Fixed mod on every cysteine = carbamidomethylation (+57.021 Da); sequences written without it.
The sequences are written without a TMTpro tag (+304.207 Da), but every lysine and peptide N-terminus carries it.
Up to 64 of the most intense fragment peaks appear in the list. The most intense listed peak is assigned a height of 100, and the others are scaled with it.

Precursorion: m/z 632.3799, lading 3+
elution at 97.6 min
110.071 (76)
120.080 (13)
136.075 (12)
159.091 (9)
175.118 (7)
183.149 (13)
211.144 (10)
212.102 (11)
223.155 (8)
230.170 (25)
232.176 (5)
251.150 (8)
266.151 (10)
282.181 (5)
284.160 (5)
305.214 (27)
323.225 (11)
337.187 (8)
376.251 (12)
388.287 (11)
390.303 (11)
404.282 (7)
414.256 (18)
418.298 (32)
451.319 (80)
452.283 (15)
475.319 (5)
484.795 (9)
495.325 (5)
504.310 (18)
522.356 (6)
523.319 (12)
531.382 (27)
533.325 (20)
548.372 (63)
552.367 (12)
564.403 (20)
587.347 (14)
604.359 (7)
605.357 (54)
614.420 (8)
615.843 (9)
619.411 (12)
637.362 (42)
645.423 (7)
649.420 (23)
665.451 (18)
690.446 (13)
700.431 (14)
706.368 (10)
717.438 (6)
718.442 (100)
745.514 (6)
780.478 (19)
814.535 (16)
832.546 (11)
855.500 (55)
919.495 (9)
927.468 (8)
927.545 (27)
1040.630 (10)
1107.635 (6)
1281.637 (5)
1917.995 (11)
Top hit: AQTLHLFDTLK (99%)
Modifications: only the fixed ones; Chemical formula: C75[13C]14H145N17[15N]4O23; Calculated monoisotopic mass: 1894.1173 Da; Bond coverage: 10 of 10; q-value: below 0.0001; Source protein: Neuroblastoma amplified sequence (Nbas, E9Q411); Position in protein: 1708-1718; Observed mass: 1894.118 Da; Stretches of unproven order: none
Peak assignments: 110.071 immonium H | 120.080 immonium F | 223.155 int LH-CO | 251.150 int LH | 305.214 tag ion | 376.251 b1 | 451.319 y1 | 484.795 b6 2+ | 504.310 b2 | 564.403 y2 | 587.347 b3-H2O | 605.357 b3 | 615.843 b8 2+ | 665.451 y3 | 690.446 a4 | 700.431 b4-H2O | 718.442 b4 | 780.478 y4 | 855.500 b5 | 927.545 y5 | 1040.630 y6

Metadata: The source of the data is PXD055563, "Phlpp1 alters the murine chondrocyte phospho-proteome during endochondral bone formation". Organism of origin: Mus musculus. Sample details: material: chondrocytes; extract: total protein (unenriched); fraction: 05. Protease for the digest: trypsin. Spectrometer: Orbitrap Fusion Lumos.